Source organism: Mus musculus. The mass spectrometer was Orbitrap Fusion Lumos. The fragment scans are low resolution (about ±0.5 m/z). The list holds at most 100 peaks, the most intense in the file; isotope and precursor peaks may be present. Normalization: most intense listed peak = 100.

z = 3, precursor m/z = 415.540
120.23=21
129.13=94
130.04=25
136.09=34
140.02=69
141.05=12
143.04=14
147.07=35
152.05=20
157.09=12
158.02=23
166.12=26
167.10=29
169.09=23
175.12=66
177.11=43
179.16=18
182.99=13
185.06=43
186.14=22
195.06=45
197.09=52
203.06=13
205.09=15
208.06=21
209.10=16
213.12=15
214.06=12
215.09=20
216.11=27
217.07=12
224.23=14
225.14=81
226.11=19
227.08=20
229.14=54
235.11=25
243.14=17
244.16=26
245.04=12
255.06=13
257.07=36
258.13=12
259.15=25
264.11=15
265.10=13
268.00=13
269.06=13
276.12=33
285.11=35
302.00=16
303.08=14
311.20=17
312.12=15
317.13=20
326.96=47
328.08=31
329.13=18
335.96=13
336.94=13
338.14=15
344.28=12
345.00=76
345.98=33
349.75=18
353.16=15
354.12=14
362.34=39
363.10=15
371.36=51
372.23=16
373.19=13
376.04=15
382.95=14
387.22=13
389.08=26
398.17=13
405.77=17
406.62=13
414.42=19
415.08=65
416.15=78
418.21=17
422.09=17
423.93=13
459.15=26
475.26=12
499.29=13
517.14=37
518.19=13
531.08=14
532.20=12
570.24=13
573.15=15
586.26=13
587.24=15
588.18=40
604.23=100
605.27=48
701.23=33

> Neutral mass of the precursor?
By the relation M = (m/z − 1.00728) × 3, M is 1243.598 Da.

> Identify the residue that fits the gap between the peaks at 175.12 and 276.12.
It works out to 101.00, which fits threonine (T) (residue mass 101.05).

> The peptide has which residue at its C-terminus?
Arginine (R).

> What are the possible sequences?
* (-h2o)-ETGFSHSQITR: confident, 99%

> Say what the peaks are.
- 175.12: y1
- 185.06: a2
- 213.12: b2
- 276.12: y2
- 345.00: y9+++
- 371.36: y6++
- 389.08: y3 or a4
- 517.14: y4
- 518.19: y4 M+1
- 604.23: y5
- 605.27: y5 M+1

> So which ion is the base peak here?
m/z 604.23 represents y5, namely the last 5 residues (SQITR), charge 1+.